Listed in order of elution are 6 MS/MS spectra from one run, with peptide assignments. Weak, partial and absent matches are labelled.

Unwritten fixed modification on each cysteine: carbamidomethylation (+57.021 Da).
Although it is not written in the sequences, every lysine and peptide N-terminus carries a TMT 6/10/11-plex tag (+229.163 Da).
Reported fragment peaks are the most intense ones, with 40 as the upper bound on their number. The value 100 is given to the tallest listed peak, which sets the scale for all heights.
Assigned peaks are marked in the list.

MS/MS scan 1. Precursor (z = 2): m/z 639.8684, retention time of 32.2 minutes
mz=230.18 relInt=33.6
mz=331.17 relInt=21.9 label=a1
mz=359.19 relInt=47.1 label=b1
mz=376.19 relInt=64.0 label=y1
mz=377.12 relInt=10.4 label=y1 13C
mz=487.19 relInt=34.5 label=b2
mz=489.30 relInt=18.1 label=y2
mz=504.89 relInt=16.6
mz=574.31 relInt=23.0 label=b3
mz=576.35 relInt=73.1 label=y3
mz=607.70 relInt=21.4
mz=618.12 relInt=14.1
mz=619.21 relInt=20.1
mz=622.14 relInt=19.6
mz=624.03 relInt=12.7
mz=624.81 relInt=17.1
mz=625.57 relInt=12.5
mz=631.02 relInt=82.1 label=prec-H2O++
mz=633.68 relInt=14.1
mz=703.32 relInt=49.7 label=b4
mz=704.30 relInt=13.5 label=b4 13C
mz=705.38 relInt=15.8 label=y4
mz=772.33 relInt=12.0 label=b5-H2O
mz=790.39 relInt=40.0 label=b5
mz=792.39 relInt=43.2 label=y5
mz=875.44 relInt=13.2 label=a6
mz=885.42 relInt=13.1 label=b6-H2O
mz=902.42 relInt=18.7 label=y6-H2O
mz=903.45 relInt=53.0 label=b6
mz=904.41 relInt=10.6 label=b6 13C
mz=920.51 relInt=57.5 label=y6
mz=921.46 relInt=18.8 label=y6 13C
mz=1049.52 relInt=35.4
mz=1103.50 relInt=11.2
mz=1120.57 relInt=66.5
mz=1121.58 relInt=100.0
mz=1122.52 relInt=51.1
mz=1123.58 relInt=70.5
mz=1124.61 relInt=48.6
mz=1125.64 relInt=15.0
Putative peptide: EQSESIK
Reliability: 85%
Alternative assignments: EQSESLK - 10%
The I/L forms fit the peaks equally well.
Modified residues: only the fixed ones | Share of listed intensity explained: 56%

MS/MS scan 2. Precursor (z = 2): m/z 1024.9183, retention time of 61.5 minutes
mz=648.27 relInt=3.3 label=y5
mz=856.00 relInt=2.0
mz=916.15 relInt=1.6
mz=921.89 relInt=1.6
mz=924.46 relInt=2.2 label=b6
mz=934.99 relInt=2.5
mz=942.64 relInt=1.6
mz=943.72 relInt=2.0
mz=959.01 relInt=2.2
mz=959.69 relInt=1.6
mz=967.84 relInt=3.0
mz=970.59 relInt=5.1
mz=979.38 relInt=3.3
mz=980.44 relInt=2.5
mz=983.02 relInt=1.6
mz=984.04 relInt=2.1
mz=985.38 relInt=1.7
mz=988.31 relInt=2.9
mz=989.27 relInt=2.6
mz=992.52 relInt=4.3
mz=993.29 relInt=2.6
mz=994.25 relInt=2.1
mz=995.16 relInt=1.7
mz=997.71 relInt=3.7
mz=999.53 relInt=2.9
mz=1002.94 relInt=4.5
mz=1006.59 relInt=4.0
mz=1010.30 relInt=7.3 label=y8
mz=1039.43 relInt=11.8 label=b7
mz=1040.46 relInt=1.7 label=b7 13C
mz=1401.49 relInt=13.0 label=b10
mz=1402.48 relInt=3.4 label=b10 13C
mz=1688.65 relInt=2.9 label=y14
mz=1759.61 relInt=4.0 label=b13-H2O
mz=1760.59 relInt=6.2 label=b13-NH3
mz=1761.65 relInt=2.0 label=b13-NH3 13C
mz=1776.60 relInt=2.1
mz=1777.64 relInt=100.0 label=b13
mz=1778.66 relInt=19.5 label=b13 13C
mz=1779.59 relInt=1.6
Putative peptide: MTSCTNDSCDFNDPR
Reliability: 90%
Modified residues: only the fixed ones | Share of listed intensity explained: 72% | Source protein: Phospholipid-transporting ATPase IB (Atp8a2, P98200) | Protein's organism: Mus musculus

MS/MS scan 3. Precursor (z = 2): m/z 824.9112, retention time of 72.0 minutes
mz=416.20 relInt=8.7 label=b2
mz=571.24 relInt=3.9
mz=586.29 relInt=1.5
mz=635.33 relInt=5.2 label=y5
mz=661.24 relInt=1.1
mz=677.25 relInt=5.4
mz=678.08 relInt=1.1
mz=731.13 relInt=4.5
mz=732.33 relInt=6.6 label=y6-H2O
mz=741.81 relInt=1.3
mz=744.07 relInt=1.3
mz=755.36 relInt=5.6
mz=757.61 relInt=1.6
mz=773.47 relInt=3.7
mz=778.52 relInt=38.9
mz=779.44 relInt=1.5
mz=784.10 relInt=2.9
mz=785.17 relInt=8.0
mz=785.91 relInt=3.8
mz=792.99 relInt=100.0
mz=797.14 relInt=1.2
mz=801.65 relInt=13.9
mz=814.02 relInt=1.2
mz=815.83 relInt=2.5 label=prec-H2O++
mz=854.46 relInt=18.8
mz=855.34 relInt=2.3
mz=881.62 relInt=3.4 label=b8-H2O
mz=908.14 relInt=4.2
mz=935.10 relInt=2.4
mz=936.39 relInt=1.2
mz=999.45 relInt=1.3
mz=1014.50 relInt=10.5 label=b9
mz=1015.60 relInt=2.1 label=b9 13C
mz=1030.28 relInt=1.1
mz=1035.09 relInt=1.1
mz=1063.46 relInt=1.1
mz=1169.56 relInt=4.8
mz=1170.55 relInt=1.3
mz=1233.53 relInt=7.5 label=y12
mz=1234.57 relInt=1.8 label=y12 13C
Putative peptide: ADGLGGQADLM(+15.99)AER
Reliability: 60%

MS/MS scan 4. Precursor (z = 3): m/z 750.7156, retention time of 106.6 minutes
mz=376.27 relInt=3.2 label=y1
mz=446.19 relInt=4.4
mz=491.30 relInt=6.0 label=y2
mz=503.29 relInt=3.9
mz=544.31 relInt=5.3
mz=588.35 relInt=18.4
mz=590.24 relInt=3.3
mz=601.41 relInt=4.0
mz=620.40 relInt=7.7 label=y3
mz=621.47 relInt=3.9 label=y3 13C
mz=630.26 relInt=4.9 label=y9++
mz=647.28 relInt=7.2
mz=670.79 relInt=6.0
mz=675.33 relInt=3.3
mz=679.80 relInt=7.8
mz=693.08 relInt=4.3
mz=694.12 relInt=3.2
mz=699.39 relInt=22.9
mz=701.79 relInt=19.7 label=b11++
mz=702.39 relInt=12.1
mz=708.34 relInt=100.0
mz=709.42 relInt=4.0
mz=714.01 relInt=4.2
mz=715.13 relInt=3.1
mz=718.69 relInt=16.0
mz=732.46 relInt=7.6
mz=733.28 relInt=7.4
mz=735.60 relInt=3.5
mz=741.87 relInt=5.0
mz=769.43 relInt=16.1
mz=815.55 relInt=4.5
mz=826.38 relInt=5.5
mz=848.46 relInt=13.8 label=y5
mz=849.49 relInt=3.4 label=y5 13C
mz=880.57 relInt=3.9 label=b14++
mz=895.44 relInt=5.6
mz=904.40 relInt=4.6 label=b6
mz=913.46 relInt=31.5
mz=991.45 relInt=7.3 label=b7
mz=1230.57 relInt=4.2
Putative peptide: MQAESQSPTNVDLEDK
Reliability: 90%
Modified residues: only the fixed ones | Share of listed intensity explained: 19% | Source protein: 182 kDa tankyrase-1-binding protein (Tnks1bp1, P58871) | Protein's organism: Mus musculus

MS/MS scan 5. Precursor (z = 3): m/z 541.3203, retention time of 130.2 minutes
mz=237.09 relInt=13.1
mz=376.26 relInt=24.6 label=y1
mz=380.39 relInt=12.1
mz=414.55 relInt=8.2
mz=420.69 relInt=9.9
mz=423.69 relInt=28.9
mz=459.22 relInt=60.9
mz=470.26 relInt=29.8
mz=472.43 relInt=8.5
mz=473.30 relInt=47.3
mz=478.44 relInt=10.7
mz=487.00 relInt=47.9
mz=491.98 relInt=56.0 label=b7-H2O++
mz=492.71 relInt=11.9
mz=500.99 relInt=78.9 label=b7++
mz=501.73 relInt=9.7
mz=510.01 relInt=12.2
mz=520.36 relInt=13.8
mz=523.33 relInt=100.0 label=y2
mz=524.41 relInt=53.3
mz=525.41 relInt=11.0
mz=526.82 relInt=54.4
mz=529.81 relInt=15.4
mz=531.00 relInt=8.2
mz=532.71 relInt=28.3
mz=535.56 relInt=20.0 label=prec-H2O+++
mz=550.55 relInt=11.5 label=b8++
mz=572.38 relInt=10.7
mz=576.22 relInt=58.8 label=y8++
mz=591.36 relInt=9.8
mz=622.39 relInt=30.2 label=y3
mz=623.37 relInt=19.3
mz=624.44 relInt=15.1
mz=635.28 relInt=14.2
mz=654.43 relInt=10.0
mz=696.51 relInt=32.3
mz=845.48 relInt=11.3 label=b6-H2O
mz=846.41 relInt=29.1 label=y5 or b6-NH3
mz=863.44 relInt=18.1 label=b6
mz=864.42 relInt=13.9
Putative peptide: LQFGTSHVFK
Reliability: 99%
Modified residues: only the fixed ones | Share of listed intensity explained: 41% | Source protein: Afadin (Afdn, Q9QZQ1) | Protein's organism: Mus musculus

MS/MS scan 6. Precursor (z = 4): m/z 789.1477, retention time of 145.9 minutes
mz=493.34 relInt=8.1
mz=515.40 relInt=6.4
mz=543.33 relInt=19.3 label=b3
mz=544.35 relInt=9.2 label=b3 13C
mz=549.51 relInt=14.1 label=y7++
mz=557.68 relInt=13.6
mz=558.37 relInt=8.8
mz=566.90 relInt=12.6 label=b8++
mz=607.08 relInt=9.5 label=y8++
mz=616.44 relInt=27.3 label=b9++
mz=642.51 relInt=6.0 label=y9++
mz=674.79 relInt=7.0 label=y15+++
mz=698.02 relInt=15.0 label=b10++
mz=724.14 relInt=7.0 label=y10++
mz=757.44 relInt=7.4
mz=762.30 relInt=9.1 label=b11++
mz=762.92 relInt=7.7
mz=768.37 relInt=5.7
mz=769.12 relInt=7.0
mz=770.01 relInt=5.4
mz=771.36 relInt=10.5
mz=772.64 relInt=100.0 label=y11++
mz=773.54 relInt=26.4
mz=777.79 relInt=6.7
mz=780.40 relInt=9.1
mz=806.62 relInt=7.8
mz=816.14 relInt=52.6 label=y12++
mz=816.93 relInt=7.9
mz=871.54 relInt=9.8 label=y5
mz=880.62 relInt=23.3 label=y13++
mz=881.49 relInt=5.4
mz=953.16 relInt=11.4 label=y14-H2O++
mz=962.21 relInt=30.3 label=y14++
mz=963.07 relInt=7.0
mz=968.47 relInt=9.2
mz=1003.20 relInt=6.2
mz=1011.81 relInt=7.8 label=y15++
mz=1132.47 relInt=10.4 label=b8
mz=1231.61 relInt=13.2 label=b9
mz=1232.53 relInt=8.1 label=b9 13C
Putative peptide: EALPM(+15.99)DTEVYESPYADPEEIRPK
Reliability: 99%
Modified residues: oxidation on M5 | Share of listed intensity explained: 71% | Source protein: Tyrosine-protein kinase SYK (Syk, P48025) | Protein's organism: Mus musculus

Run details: Sample species: Mus musculus. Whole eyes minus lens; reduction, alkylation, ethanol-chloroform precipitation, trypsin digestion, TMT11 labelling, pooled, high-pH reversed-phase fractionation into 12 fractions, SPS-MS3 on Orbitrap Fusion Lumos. Enzyme: trypsin. Instrument and fragmentation method: Orbitrap Fusion Lumos, CID. Fragment tolerance: 0.5 m/z.